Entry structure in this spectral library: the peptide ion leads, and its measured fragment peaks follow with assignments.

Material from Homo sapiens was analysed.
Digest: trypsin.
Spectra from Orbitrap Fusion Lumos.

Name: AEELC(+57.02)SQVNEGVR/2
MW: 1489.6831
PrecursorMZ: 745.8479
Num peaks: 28
129.102 166
137.580 138
139.814 144
149.055 201
149.112 198
149.122 614
149.153 249
149.160 704
149.171 202
149.257 140
173.092 276 a2
175.119 602 y1
201.088 506 b2
330.128 374 b3
455.358 175
461.252 198
516.255 175
560.625 193
574.319 242
673.352 242 y6
704.366 193
728.419 252
736.865 297
846.463 183
874.449 204
888.458 719 y8
1048.493 999 y9
1160.546 220
Estimated confidence: almost certain, 99%